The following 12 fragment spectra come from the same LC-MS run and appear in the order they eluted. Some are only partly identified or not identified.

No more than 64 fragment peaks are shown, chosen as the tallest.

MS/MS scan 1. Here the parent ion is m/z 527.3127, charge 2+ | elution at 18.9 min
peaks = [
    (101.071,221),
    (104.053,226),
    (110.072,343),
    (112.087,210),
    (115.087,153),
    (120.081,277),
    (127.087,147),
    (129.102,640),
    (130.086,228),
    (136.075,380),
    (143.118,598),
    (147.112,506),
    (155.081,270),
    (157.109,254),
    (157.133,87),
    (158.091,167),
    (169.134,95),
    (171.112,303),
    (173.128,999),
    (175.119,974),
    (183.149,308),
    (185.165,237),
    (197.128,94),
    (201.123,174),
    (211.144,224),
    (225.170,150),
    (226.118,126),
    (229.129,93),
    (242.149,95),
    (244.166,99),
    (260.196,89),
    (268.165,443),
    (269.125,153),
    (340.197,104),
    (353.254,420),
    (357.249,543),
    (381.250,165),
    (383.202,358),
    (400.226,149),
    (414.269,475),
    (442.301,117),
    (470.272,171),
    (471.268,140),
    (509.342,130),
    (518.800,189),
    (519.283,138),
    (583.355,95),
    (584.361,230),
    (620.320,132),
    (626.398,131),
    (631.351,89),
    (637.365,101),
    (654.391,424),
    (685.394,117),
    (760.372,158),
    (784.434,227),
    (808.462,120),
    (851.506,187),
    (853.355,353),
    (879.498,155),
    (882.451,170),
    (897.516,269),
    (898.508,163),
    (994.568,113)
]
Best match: RLAELAPGAR
ID confidence: high
Precursor mass error: +1.7 ppm; Protein match: U3 small nucleolar RNA-associated protein 15 C-terminal domain-containing protein (PCOR1329_LOCUS68731, A0ABN9WMD3); Residues: 15-24
Labelled peaks:
112.087,immonium R-NH3
157.109,y1-H2O
158.091,y1-NH3
175.119,y1
226.118,internal-APG
229.129,y2-NH3
383.202,y4-NH3
400.226,y4
470.272,b4
471.268,y5
518.800,precursor-NH3++
583.355,b5
626.398,a6
637.365,b6-NH3
654.391,b6
784.434,y8
808.462,b8
851.506,a9
879.498,b9
897.516,y9

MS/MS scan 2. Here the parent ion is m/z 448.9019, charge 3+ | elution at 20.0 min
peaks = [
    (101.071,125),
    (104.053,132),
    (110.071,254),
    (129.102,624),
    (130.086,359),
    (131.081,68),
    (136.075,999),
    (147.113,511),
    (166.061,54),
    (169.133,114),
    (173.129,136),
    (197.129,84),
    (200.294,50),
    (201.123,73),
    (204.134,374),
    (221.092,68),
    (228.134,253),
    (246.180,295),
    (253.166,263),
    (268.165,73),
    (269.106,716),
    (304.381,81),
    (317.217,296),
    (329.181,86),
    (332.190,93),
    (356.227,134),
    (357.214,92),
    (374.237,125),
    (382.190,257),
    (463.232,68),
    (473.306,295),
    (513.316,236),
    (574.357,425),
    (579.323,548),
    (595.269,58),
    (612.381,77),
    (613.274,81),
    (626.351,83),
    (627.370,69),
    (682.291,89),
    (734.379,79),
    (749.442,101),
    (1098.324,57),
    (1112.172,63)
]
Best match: MHISSGSATVQVK
ID confidence: high
Precursor mass error: -2.1 ppm; Protein match: Uncharacterized protein (PCOR1329_LOCUS80949, A0ABN9Y2A2); Residues: 69-81
Labelled peaks:
101.071,immonium Q
104.053,immonium M
110.071,immonium H
129.102,y1-H2O
130.086,y1-NH3
147.113,y1
173.129,internal-IS-CO
201.123,internal-IS
228.134,internal-VQ
246.180,y2
269.106,b2
329.181,internal-TVQ
356.227,y3-H2O
357.214,y3-NH3
374.237,y3
382.190,b3
473.306,y4
574.357,y5
595.269,b6-H2O
613.274,b6
682.291,b7-H2O

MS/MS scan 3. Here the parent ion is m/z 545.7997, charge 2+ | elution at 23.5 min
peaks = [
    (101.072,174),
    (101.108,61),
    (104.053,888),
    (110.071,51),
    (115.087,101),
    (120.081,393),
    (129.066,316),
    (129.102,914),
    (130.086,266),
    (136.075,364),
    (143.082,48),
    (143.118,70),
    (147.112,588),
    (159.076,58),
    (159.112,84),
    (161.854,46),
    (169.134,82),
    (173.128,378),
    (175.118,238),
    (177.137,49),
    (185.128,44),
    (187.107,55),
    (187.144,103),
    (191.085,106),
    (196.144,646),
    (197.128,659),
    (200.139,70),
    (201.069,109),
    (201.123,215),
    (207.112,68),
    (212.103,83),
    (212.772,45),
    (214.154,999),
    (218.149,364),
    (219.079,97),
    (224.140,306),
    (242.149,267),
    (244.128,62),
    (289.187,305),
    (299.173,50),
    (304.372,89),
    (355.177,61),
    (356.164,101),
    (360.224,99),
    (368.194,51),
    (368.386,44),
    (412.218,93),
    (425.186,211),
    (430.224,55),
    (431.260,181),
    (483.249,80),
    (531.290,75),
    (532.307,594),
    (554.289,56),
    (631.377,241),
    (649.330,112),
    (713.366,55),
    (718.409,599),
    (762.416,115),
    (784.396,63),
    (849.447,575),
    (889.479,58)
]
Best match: QIMSVTAAAAK
ID confidence: high
Precursor mass error: -0.4 ppm; Protein match: Core domain-containing protein (PCOR1329_LOCUS81520, A0ABN9Y0U0); Residues: 5-15
Labelled peaks:
101.072,a1
101.108,immonium K
104.053,immonium M
115.087,internal-AA-CO
129.102,y1-H2O
130.086,y1-NH3
143.082,internal-AA
147.112,y1
159.112,internal-SV-CO
187.107,internal-SV
191.085,internal-MS-CO
200.139,y2-H2O
201.069,internal-MS-H2O
201.123,y2-NH3
214.154,a2
218.149,y2
219.079,internal-MS
224.140,b2-H2O
242.149,b2
244.128,internal-TAA
289.187,y3
355.177,b3-H2O
356.164,b3-NH3
360.224,y4
431.260,y5
532.307,y6
631.377,y7
713.366,b7-H2O
718.409,y8
784.396,b8-H2O
849.447,y9

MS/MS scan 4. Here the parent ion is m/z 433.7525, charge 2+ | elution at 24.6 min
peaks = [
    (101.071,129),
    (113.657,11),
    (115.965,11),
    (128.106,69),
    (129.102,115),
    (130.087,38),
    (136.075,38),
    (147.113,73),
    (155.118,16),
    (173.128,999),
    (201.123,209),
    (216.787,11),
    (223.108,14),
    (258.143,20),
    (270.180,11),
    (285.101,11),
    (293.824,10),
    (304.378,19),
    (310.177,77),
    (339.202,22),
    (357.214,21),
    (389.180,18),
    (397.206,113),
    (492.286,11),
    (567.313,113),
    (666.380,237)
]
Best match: TVVGISYK
ID confidence: high
Precursor mass error: -0.5 ppm; Protein match: UspA domain-containing protein (PCOR1329_LOCUS29984, A0ABN9SIZ3); Residues: 13-20
Labelled peaks:
129.102,y1-H2O
130.087,y1-NH3
136.075,immonium Y
147.113,y1
173.128,a2
201.123,b2
258.143,internal-GIS
270.180,internal-VGI
310.177,y2
339.202,b4-H2O
357.214,b4
397.206,y3
492.286,y4-H2O
567.313,y5
666.380,y6

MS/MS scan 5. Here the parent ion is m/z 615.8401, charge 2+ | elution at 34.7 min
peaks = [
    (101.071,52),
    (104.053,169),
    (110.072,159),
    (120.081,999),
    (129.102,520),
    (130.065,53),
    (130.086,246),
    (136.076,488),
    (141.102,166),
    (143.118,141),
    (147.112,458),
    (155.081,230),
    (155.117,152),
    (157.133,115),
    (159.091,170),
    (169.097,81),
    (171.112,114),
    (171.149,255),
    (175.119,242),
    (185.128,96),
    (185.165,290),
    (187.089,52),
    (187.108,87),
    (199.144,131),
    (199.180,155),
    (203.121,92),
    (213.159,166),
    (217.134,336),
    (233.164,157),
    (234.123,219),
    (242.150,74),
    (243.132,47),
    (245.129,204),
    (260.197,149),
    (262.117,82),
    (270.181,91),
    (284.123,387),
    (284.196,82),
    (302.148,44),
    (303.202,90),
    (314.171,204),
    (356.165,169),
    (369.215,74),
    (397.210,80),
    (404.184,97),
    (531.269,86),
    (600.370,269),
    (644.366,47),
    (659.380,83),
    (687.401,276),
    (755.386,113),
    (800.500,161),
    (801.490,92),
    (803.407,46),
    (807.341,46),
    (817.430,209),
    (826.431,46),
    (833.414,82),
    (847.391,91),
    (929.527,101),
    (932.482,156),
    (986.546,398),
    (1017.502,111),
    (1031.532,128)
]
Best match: FPGEISPSLGVK
ID confidence: low
Lower-ranked matches: FPGELSPSLGVK - low
Labelled peaks (top candidate):
120.081,immonium F
129.102,y1-H2O
130.086,y1-NH3
147.112,y1
217.134,a2
245.129,b2
270.181,internal-LGV
284.123,internal-PGE
302.148,b3
303.202,y3
600.370,y6
687.401,y7
929.527,y9
986.546,y10

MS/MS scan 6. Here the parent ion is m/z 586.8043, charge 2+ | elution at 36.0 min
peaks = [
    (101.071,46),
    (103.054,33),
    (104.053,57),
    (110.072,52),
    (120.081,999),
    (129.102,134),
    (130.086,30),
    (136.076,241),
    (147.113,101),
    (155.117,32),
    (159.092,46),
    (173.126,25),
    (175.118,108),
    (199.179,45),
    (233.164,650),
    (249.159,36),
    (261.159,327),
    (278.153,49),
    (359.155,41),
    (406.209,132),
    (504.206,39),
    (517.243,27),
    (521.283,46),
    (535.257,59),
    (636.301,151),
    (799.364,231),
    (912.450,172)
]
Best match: FLIYTEGAMK
ID confidence: high
Precursor mass error: -0.6 ppm
Labelled peaks:
104.053,immonium M
120.081,immonium F
129.102,y1-H2O
130.086,y1-NH3
136.076,immonium Y
147.113,y1
233.164,a2
261.159,b2
278.153,y2
359.155,internal-TEGA
406.209,y4
517.243,y5-H2O
535.257,y5
636.301,y6
799.364,y7
912.450,y8

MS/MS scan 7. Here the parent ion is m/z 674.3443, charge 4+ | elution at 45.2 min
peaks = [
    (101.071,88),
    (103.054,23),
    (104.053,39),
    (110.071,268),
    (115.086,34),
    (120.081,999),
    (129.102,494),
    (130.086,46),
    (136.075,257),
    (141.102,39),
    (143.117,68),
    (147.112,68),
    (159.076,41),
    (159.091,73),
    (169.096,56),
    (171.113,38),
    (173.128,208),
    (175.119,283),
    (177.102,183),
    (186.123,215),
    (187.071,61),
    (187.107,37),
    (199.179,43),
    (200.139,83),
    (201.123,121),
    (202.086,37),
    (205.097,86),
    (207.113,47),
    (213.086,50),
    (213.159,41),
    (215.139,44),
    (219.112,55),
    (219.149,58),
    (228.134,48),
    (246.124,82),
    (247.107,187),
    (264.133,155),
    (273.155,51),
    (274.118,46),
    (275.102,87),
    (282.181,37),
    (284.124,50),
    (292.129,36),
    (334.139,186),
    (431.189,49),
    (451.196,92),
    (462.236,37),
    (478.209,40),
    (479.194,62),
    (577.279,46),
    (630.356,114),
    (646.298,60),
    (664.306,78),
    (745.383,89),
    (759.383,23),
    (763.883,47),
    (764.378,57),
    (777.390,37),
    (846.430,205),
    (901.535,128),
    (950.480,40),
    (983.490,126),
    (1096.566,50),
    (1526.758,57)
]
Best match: QYGFVSITSGKPDAFLHTDNILDR
ID confidence: fairly high
Precursor mass error: +1.2 ppm; Protein match: CSD domain-containing protein (PCOR1329_LOCUS16692, A0ABN9R257); Residues: 17-40
Labelled peaks:
101.071,a1
110.071,immonium H
120.081,immonium F
136.075,immonium Y
159.076,internal-DA-CO
169.096,internal-VS-H2O
173.128,internal-SI-CO
175.119,y1
177.102,internal-GF-CO
186.123,internal-GK
187.071,internal-DA
187.107,internal-VS
200.139,internal-NI-CO
201.123,internal-SI
205.097,internal-GF
213.086,internal-PD
215.139,internal-IT
219.112,internal-AF
228.134,internal-NI
264.133,a2
273.155,internal-SGK
274.118,b2-H2O
275.102,b2-NH3
284.124,internal-PDA
292.129,b2
334.139,internal-DAF
431.189,internal-PDAF
478.209,b4-H2O
479.194,b4-NH3
577.279,b5-H2O
630.356,y5
664.306,b6-H2O
745.383,y6
763.883,y13++
764.378,y13++ M+1
777.390,b7-H2O
846.430,y7
950.480,y17++
983.490,b9
1096.566,y9
1526.758,y13

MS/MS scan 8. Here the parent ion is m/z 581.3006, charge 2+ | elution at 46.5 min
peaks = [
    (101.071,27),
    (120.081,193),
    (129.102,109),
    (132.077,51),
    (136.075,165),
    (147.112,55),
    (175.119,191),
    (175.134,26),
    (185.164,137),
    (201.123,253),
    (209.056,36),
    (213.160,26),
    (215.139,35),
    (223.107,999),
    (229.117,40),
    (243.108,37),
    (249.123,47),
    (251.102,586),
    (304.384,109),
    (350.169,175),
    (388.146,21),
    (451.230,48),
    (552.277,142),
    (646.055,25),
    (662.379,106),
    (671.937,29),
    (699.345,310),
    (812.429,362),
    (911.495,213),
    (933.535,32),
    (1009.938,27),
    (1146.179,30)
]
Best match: SYVLFTFER
ID confidence: high
Precursor mass error: +0.0 ppm; Protein match: Serine protease (PCOR1329_LOCUS3496, A0ABN9PKD1); Residues: 209-217
Labelled peaks:
120.081,immonium F
136.075,immonium Y
175.119,y1
185.164,internal-VL-CO
213.160,internal-VL
223.107,a2
249.123,internal-FT
251.102,b2
350.169,b3
451.230,y3
552.277,y4
699.345,y5
812.429,y6
911.495,y7

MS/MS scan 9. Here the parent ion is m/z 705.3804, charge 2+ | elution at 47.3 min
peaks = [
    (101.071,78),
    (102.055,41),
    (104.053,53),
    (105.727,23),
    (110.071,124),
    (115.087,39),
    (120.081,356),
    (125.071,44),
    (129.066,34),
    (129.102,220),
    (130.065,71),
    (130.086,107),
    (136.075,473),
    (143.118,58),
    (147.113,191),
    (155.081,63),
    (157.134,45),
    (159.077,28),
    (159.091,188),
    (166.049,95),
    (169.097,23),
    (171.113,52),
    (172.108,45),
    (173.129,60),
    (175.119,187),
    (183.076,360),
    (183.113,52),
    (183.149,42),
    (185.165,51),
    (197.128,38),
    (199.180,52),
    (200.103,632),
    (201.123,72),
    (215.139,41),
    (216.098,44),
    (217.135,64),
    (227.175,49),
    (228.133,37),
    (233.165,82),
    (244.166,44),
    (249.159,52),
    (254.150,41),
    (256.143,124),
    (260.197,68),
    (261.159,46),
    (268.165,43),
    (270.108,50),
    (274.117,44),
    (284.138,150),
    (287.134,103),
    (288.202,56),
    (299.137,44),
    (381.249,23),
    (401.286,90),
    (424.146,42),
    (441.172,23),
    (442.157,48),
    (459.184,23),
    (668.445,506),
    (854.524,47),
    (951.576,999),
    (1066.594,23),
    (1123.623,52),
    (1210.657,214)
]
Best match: AQSGDPWPAVLLR
ID confidence: high
Precursor mass error: -0.0 ppm; Protein match: Large ribosomal subunit protein uL29m (PCOR1329_LOCUS75287, A0ABN9XBP2); Residues: 163-175
Labelled peaks:
101.071,immonium Q
143.118,internal-AV-CO
159.091,immonium W
169.097,internal-PA
171.113,internal-AV
172.108,a2
175.119,y1
183.076,b2-NH3
199.180,internal-LL-CO
200.103,b2
216.098,internal-QS
227.175,internal-LL
256.143,internal-PW-CO
268.165,internal-PAV
270.108,b3-NH3
284.138,internal-PW
287.134,b3
288.202,y2
381.249,internal-PAVL
401.286,y3
441.172,b5-H2O
442.157,b5-NH3
459.184,b5
668.445,y6
854.524,y7
951.576,y8
1066.594,y9
1123.623,y10
1210.657,y11

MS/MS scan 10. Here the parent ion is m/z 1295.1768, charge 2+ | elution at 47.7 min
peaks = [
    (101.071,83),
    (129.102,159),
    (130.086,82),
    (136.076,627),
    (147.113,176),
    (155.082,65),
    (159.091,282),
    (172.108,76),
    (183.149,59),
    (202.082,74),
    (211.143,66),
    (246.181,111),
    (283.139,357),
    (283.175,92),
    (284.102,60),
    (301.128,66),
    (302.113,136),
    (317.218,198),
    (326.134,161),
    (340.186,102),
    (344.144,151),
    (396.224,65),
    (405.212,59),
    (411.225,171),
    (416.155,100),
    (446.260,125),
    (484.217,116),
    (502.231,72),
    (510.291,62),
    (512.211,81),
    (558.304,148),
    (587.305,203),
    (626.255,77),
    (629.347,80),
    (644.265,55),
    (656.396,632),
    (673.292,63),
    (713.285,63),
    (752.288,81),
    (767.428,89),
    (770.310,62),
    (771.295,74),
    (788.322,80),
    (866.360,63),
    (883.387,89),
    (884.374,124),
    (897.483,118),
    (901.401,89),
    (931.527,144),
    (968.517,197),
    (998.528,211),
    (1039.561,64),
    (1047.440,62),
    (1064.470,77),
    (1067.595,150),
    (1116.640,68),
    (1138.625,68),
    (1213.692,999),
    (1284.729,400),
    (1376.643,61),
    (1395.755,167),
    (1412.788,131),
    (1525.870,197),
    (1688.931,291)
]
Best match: EVDWNSGIYLQAPGKFQPLEAVK
ID confidence: high
Precursor mass error: +4.5 ppm; Protein match: Peridinin-chlorophyll a-binding protein (PCP, A0A2U8YM09); Residues: 73-95
Labelled peaks:
101.071,immonium Q
129.102,y1-H2O
130.086,y1-NH3
136.076,immonium Y
147.113,y1
155.082,internal-PG
159.091,immonium W
183.149,internal-PL-CO
202.082,internal-NS
211.143,internal-PL
246.181,y2
283.175,internal-PGK
301.128,internal-WN
302.113,internal-DW
317.218,y3
326.134,b3-H2O
340.186,internal-PLE
344.144,b3
405.212,internal-YLQ
411.225,internal-PLEA
416.155,internal-DWN
446.260,y4
510.291,internal-PLEAV
512.211,b4-H2O
558.304,internal-PGKFQ
626.255,b5-H2O
644.265,b5
656.396,y6
713.285,b6-H2O
767.428,y7-NH3
770.310,b7-H2O
771.295,b7-NH3
788.322,b7
883.387,b8-H2O
884.374,b8-NH3
901.401,b8
931.527,y8
1047.440,b9-NH3
1064.470,b9
1116.640,y10
1213.692,y11
1284.729,y12
1376.643,b12
1395.755,y13-NH3
1412.788,y13
1525.870,y14
1688.931,y15

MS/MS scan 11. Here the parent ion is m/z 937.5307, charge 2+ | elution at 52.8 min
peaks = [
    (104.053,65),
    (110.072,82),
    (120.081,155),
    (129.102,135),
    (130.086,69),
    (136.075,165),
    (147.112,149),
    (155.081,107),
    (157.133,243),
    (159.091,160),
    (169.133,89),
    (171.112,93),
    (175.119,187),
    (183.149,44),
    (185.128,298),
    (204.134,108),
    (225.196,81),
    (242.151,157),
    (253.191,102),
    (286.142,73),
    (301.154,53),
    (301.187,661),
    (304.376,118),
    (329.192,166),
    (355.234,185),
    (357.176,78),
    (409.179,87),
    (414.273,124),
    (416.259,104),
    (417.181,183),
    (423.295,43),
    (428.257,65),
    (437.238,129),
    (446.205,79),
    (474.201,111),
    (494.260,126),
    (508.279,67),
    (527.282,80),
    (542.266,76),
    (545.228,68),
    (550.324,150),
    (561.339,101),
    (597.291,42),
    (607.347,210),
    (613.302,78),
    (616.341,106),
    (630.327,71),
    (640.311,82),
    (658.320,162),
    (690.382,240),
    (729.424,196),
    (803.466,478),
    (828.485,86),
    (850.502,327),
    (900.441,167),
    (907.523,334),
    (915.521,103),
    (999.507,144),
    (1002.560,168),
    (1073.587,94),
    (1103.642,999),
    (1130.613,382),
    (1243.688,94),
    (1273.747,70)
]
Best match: AILGMDGLPVGPPLELPGK
ID confidence: high
Precursor mass error: +4.6 ppm; Protein match: RRM domain-containing protein (PCOR1329_LOCUS48590, A0ABN9UHL7); Residues: 234-252
Labelled peaks:
104.053,immonium M
129.102,y1-H2O
130.086,y1-NH3
147.112,y1
157.133,a2
185.128,b2
204.134,y2
286.142,internal-DGL
301.187,y3
355.234,b4
414.273,y4
417.181,internal-LGMD
437.238,internal-PPLE
550.324,internal-PPLEL
561.339,internal-PVGPPL
607.347,internal-PLELPG
630.327,a7
640.311,b7-H2O
658.320,b7
850.502,y8
907.523,y9
1103.642,y11
1273.747,y13

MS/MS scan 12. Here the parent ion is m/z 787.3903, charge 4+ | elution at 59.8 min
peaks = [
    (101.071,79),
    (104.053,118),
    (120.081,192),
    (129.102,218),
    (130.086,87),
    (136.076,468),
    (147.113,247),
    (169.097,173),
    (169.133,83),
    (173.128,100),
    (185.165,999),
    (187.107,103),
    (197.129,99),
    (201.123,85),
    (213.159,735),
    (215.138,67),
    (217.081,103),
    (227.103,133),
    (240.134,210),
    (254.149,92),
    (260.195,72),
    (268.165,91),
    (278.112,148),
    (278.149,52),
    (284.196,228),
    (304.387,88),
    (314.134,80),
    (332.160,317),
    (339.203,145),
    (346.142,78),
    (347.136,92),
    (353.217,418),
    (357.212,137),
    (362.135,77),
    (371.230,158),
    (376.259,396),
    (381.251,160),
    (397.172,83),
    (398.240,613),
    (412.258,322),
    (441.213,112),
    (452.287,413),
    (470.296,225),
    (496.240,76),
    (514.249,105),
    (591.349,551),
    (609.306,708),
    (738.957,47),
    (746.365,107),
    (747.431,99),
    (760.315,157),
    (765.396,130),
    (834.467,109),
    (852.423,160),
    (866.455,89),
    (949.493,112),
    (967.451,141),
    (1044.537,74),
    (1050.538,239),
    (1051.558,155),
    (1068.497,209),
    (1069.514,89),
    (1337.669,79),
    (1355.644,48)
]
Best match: VIASVPESTVMDVYNSVSSITDSGVPAYMK
ID confidence: fairly high
Precursor mass error: +3.9 ppm; Protein match: Peridinin-chlorophyll a-binding protein (PCP, A0A2U8YM09); Residues: 148-177
Labelled peaks:
104.053,immonium M
129.102,y1-H2O
130.086,y1-NH3
136.076,immonium Y
147.113,y1
169.097,internal-PA
169.133,internal-VP-CO
173.128,internal-TV-CO
185.165,a2
187.107,internal-SV
197.129,internal-VP
201.123,internal-TV
213.159,b2
215.138,internal-IT
217.081,internal-ES
227.103,internal-PE
254.149,internal-GVP
268.165,internal-VPA
278.112,internal-YN
278.149,y2
284.196,b3
314.134,internal-PES
332.160,internal-TVM
346.142,internal-VMD
353.217,b4-H2O
371.230,b4
441.213,y3
452.287,b5-H2O
470.296,b5
514.249,internal-PESTV
609.306,y5
765.396,y7
852.423,y8
866.455,b9-H2O
967.451,y9
1068.497,y10
1355.644,y13

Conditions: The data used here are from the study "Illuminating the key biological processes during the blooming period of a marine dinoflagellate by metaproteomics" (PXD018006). Origin (species): Prorocentrum donghaiense. The sample: material: cells (field phytoplankton); setting: coastal sea, dinoflagellate bloom area; extract: tryptic peptides, high-pH reversed-phase fraction. Enzyme: trypsin. For these measurements the instrument was Q Exactive HF and fragmentation was done by HCD.